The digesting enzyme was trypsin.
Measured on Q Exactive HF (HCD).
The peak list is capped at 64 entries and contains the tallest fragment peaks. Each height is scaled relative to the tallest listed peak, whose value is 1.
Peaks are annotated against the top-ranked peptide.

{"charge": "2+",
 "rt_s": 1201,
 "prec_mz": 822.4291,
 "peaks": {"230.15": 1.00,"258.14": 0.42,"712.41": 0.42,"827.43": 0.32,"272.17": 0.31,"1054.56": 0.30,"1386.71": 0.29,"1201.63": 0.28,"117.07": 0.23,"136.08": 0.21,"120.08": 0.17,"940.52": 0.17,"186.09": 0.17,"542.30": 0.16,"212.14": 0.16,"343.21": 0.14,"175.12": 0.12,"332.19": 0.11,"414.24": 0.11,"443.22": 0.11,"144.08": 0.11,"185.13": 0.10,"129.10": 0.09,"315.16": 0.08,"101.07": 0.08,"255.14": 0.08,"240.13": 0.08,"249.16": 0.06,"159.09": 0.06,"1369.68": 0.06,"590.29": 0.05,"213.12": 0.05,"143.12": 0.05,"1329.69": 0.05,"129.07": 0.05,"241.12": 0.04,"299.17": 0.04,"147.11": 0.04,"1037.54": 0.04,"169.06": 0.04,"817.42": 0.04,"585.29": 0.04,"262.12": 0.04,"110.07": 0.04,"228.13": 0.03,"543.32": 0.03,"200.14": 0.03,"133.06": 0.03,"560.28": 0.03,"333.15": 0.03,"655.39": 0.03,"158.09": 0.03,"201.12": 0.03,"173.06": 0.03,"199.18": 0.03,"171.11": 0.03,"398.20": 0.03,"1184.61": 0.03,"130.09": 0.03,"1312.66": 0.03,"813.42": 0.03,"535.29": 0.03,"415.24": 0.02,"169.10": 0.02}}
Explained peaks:
ion	m/z
Q immonium	101.07
a1	117.07
F immonium	120.08
LG-CO internal	143.12
y1-NH3	158.09
AP internal	169.10
LG internal	171.11
DG internal	173.06
y1	175.12
GQ internal	186.09
NL-CO internal	200.14
NL internal	228.13
a2	230.15
b2-H2O	240.13
y2-NH3	255.14
b2	258.14
FN internal	262.12
y2	272.17
LGQ internal	299.17
b3	315.16
GQF internal	333.15
y3	343.21
y4	414.24
b4	443.22
y5	542.30
b5	590.29
y6	655.39
y7	712.41
parent-H2O++	813.42
b7	817.42
y8	827.43
y9	940.52
y10-NH3	1037.54
y10	1054.56
y11-NH3	1184.61
y11	1201.63
y12-NH3	1312.66
y12	1329.69
y13-NH3	1369.68
y13	1386.71
Likeliest peptide: (cam)-SLGQFNLDGIQAAPR (0.65)
Observed mass: 1642.844 Da